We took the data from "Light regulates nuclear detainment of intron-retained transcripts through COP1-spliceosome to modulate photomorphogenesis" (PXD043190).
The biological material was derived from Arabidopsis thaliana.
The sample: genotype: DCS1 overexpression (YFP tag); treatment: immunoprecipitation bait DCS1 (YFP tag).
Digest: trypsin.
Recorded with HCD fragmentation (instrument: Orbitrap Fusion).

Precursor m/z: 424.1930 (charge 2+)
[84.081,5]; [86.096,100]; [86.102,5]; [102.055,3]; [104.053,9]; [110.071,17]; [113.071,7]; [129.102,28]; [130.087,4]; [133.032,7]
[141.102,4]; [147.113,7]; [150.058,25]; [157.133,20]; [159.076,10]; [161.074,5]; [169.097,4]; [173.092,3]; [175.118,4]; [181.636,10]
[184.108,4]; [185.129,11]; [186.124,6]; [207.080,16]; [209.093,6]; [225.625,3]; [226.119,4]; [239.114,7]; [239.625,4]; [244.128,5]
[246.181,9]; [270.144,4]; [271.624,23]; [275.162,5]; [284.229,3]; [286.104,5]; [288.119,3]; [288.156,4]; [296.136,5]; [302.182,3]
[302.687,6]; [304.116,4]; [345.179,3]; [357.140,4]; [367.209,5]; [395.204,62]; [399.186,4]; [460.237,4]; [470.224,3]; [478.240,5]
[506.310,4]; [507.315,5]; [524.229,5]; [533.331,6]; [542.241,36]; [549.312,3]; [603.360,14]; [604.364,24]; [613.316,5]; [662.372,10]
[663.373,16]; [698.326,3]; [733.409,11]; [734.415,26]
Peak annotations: y1+ = 150.058 | y2+ = 207.080 | b2+ = 239.114 | b3+ = 296.136 | b4+ = 395.204 | b5+ = 542.241 | b5++ = 271.624 | b7+ = 698.326 | b5-CH4SO+ = 478.240 | b5-H2O+ = 524.229 | a4+ = 367.209 | imm. M = 104.053 | imm. H = 110.071
Call: HTGVM[Oxidation]VGM [almost certain, 99%]
Modified residues: oxidation on M5
Calculated monoisotopic mass: 846.3728 Da
Explained intensity: 32%
Bonds covered: 6 of 7
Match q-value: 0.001
Measured neutral mass: 846.371 Da